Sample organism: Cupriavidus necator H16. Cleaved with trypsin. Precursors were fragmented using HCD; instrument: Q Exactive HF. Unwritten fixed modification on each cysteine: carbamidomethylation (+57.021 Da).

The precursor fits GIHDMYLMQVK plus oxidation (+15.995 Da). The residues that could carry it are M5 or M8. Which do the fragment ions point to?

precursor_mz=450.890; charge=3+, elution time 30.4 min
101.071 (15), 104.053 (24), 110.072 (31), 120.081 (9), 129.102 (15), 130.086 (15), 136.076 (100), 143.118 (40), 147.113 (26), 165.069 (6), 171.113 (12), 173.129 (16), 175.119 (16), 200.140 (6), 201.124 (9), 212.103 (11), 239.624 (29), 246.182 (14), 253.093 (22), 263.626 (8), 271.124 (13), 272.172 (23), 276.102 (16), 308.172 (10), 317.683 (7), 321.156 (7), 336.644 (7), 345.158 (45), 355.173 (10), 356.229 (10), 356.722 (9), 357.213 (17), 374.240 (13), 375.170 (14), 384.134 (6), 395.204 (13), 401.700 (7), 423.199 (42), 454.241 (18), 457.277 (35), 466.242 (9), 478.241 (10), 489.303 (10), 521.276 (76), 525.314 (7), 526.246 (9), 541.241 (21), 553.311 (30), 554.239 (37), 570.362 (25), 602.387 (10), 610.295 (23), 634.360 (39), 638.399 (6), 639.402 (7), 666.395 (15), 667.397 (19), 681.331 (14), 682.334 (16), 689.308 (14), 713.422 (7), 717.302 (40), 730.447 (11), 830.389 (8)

The site of modification is M8; the peptide is GIHDMYLM[+15.9949]QVK. The modification must be on M8, not on M5, to fit y4 at 521.276, y5 at 634.360 and b6 at 717.302.

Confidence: 0.99
Explained peaks: 136.076 = immonium Y | 521.276 = y4 | 423.199 = b4 | 143.118 = a2 | 717.302 = b6 | 634.360 = y5 | 554.239 = b5 | 457.277 = y4-CH4SO | 110.072 = immonium H | 147.113 = y1 | 570.362 = y5-CH4SO | 104.053 = immonium M | 253.093 = internal-HD | 357.213 = y3-NH3 | 276.102 = internal-M[+15.9949]Q | 130.086 = y1-NH3 | 101.071 = immonium Q | 129.102 = y1-H2O | 689.308 = a6 | 246.182 = y2 | 375.170 = internal-M[+15.9949]QV | 395.204 = a4 | 374.240 = y3 | 171.113 = b2 | 212.103 = b4(2+) | 356.229 = y3-H2O | 308.172 = b3 | 526.246 = a5 | 830.389 = b7 | 317.683 = y5(2+) | 384.134 = internal-HDM